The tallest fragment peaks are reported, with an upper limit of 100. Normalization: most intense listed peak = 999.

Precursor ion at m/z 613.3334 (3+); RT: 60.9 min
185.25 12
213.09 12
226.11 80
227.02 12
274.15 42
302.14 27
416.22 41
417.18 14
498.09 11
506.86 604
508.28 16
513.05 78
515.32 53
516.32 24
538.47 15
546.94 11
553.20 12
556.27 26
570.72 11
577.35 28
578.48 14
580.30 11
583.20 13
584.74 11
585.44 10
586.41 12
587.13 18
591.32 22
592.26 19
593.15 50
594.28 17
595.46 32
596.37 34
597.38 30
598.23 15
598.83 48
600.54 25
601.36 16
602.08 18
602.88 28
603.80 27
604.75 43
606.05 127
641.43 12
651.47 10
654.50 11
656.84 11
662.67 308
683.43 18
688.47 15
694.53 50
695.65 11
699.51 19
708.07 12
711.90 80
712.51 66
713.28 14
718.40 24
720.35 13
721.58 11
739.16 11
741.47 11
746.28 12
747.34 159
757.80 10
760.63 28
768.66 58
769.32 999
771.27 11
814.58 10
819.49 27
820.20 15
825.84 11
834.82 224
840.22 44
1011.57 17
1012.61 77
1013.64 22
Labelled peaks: 577.35: y10++ | 606.05: y11++ +G | 662.67: y12++ +I | 711.90: y13++ +V | 769.32: y14++ +N | 834.82: y15++ +M | 302.14: b2 +(cam)-IM | 416.22: b3 +N | 515.32: b4 +V | 274.15: a2 | 417.18: b3 13C | 516.32: b4 13C
Rank 1: (cam)-IMNVIGEPIDERGPIK, fair, 80%; IM(cam)NVIGEPIDERGPIK, speculative, 5%
Protein's organism: Mus musculus | Neutral mass: 1836.978 Da

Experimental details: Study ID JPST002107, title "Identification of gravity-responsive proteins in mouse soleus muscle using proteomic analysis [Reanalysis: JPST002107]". The sample under study is from Mus musculus. Proteolysis was carried out with trypsin. Which instrument and fragmentation? LTQ Orbitrap Elite and CID. MS2 resolution: low (0.5 m/z tolerance).